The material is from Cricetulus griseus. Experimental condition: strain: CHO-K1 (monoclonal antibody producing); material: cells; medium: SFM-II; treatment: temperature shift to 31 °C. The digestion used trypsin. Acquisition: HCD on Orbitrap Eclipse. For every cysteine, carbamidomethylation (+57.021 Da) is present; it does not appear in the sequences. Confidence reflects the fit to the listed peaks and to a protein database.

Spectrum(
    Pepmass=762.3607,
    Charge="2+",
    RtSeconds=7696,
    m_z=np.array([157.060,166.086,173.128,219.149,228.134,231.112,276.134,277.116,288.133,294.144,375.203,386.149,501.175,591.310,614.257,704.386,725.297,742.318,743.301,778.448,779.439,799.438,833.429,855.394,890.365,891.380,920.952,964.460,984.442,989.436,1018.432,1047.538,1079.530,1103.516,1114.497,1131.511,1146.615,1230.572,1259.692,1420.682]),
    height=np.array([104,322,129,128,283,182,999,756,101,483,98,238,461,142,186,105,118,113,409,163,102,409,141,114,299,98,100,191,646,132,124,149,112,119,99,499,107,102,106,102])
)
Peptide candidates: {"AGLPCQDLEFVQF": 0.99}
Modified residues: only the fixed ones
Elemental formula: C69H102N16O21S
Calculated mass: 1522.7126 Da
Precursor error: -3.8 ppm
Share of listed intensity explained: 61%
Backbone bonds with an ion: 6 of 12
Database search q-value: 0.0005
Order not fixed by the main ion series: A1-D7
Ions assigned:
y1: 166.086
y2-H2O: 276.134
y2-NH3: 277.116
y2: 294.144
y3-H2O: 375.203
int. PCQ: 386.149
int. PCQD: 501.175
int. PCQDL: 614.257
b7-NH3: 725.297
b7: 742.318
int. PCQDLE: 743.301
b8: 855.394
b9: 984.442
a10: 1103.516
b10: 1131.511
b11: 1230.572